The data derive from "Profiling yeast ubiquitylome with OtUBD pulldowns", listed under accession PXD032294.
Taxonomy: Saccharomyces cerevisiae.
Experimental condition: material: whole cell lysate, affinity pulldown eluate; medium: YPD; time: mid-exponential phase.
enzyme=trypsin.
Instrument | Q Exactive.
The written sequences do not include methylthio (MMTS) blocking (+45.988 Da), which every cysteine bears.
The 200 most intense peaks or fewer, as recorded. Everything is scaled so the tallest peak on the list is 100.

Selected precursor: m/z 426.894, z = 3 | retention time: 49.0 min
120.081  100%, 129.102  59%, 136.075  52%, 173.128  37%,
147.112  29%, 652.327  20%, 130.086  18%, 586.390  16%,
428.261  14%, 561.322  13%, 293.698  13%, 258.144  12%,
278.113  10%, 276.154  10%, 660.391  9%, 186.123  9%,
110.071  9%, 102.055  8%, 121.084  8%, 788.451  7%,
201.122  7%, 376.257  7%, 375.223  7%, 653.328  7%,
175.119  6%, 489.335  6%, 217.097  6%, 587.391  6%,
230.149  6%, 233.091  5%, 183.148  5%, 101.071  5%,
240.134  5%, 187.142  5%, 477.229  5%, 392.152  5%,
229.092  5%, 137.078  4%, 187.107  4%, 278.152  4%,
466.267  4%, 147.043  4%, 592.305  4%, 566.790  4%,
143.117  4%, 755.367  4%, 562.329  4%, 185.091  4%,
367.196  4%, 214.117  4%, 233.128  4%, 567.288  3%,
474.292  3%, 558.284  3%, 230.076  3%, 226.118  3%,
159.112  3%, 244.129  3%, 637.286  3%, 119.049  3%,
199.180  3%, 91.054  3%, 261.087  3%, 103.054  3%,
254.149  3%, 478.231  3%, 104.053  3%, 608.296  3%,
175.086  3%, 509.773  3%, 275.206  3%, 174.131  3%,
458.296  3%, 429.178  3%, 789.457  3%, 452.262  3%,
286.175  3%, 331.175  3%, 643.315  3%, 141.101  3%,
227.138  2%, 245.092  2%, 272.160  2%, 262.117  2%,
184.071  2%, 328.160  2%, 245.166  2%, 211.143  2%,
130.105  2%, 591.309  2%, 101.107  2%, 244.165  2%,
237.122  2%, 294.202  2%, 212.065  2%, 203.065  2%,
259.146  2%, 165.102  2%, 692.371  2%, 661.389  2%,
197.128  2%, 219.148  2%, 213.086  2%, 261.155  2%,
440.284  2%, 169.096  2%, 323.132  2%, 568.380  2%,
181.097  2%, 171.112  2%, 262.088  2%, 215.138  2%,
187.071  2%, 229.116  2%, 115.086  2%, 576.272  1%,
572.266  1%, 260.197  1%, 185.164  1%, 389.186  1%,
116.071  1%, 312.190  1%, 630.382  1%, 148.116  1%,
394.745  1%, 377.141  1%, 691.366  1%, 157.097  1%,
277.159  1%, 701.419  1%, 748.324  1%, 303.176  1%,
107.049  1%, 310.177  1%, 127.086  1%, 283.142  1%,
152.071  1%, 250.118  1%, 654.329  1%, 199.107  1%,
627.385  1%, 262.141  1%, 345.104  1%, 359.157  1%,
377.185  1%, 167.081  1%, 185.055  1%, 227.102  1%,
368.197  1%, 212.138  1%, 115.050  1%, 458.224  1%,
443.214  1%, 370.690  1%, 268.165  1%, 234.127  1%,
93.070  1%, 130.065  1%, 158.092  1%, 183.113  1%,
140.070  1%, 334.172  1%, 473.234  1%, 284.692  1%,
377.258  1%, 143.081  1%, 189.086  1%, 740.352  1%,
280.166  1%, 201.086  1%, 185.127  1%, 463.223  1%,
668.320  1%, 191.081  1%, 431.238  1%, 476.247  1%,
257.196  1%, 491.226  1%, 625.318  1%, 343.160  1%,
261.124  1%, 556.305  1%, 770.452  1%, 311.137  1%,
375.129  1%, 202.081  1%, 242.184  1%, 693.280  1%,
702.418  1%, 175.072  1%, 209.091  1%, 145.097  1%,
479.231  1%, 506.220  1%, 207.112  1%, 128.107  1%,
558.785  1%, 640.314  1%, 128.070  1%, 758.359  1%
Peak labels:
- 147.112: y1 +K
- 275.206: y2 +K
- 376.257: y3 +T
- 489.335: y4 +L
- 586.390: y5 +P
- 293.698: y5++
- 701.419: y6 +D
- 788.451: y7 +S
- 278.113: b2 +YN
- 392.152: b3 +N
- 491.226: b4 +V
- 693.280: b6 +SD
- 566.790: b10++
- 129.102: y1-H2O
- 130.086: y1-NH3
- 257.196: y2-H2O
- 568.380: y5-H2O
- 284.692: y5-H2O++
- 261.087: b2-NH3
- 375.129: b3-NH3
- 250.118: a2
- 312.190: PLT internal
- 328.160: NNV internal
- 440.284: PLTK internal
- 101.107: immonium K
- 136.075: immonium Y
- 130.105: y1-H2O isotope
- 137.078: immonium Y isotope
- 148.116: y1 isotope
- 294.202: y5++ isotope
- 377.258: y3 isotope
- 567.288: b10++ isotope
- 587.391: y5 isotope
- 702.418: y6 isotope
- 789.457: y7 isotope
Proposed peptides:
- YNNVSDPLTKK, very strong, 99%
Matched intensity: 32%; Bonds covered: 9 of 10; From protein: Uncharacterized protein YOL098C (YOL098C, Q12496); Location: 535-545; Protein's organism: Saccharomyces cerevisiae; Precursor neutral mass: 1277.660 Da